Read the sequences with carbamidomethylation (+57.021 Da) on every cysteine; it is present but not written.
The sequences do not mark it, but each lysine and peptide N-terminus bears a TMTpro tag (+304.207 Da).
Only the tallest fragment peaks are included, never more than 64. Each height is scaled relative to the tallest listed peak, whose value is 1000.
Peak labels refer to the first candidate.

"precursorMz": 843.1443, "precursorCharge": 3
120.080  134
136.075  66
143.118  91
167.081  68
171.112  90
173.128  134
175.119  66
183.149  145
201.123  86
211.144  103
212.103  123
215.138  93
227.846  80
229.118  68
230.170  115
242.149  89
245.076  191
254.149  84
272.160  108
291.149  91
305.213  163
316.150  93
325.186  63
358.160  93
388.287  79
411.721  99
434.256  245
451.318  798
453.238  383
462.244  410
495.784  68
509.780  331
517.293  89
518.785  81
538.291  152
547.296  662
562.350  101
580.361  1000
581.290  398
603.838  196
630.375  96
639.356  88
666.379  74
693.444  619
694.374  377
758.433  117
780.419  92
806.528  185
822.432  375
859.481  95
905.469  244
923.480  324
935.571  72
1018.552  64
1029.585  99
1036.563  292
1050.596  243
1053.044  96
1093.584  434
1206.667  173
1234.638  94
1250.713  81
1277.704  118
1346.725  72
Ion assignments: 451.318 (y1 +K), 580.361 (y2 +E), 693.444 (y3 +I), 806.528 (y4 +L), 935.571 (y5 +E), 1050.596 (y6 +D), 1250.713 (y8 +SI), 434.256 (b1 +E), 581.290 (b2 +M[Oxidation]), 694.374 (b3 +L), 822.432 (b4 +Q), 923.480 (b5 +T), 1036.563 (b6 +L), 1093.584 (b7 +G), 1206.667 (b8 +L), 1277.704 (b9 +A), 562.350 (y2-H2O), 517.293 (y6-NH3^2+), 630.375 (b3-CH4SO), 758.433 (b4-CH4SO), 859.481 (b5-CH4SO), 905.469 (b5-H2O), 1018.552 (b6-H2O), 1029.585 (b7-CH4SO), 1346.725 (b10-H2O), 666.379 (a3), 143.118 (int LG-CO), 171.112 (int LG), 173.128 (int SI-CO), 201.123 (int SI), 215.138 (int TL), 229.118 (int ID), 242.149 (int LQ), 245.076 (int DE), 254.149 (int TLG-H2O), 272.160 (int TLG), 316.150 (int SID), 358.160 (int IDE), 305.213 (tag ion)
Possible peptides: {"EM[Oxidation]LQTLGLASIDELIEK": 0.99}
Explained intensity: 68%; Backbone bonds with an ion: 15 of 16; Protein: Glycine dehydrogenase (decarboxylating), mitochondrial (GLDC, P23378); Taxon: Homo sapiens; Neutral mass: 2526.411 Da; Stretches of unproven order: S10-I11

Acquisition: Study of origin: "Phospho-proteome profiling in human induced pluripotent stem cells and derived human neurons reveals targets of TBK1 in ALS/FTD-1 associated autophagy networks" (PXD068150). Taxonomy: Homo sapiens. Experimental condition: method: TMTpro 18-plex, Orbitrap HCD MS2. The digesting enzyme was trypsin. Fragmentation was done with HCD.